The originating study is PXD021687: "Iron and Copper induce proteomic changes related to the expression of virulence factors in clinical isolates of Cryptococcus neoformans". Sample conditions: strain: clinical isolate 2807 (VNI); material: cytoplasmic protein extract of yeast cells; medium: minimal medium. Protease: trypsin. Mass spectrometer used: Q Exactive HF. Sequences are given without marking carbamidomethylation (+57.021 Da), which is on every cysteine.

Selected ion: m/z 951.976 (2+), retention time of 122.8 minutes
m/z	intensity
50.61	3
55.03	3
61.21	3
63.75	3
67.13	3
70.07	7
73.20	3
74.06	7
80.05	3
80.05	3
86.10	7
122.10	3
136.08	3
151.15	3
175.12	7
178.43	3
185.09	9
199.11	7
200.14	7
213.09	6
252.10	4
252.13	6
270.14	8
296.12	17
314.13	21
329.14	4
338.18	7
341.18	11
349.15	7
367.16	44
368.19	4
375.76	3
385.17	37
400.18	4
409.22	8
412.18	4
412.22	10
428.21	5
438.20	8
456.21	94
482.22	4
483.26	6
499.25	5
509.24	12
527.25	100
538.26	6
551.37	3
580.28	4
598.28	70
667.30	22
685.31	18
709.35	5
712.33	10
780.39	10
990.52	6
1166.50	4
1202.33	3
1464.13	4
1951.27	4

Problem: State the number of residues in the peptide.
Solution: A total of 18 residues.

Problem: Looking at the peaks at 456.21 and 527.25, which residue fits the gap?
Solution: Observed difference: 71.04. Matching residue: alanine (A). Residue mass: 71.04.

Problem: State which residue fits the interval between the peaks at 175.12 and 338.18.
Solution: That is a gap of 163.06, so it matches tyrosine (Y) (residue mass 163.06).

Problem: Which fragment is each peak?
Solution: 175.12 is y1 +R, 338.18 is y2 +Y, 409.22 is y3 +A, 538.26 is y4 +E, 667.30 is y5 +E, 780.39 is y6 +L, 990.52 is y8 +PL, 213.09 is b2 +DP, 314.13 is b3 +T, 385.17 is b4 +A, 456.21 is b5 +A, 527.25 is b6 +A, 598.28 is b7 +A, 685.31 is b8 +S, 296.12 is b3-H2O, 367.16 is b4-H2O, 438.20 is b5-H2O, 509.24 is b6-H2O, 580.28 is b7-H2O, 185.09 is a2, 428.21 is a5, 499.25 is a6, 199.11 is int PT, 252.13 is int PTA-H2O, 270.14 is int PTA, 341.18 is int PTAA, 412.22 is int PTAAA, 483.26 is int PTAAAA, 70.07 is immonium P, 74.06 is immonium T, 86.10 is immonium L/I, 136.08 is immonium Y

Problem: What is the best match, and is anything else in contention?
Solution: DPTAAAASLDPLLEEAYR
Confidence: 0.99

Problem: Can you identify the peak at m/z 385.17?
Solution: Identity of m/z 385.17: b4 - the first 4 residues (DPTA), charge 1+.

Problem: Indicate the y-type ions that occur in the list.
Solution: y1, y2, y3, y4, y5, y6 and y8.

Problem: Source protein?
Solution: guanosine-diphosphatase (CNAG_03996, J9VJB3), residues 291 to 308.

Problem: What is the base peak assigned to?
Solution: The peak at m/z 527.25 is b6: the first 6 residues (DPTAAA), charge 1+.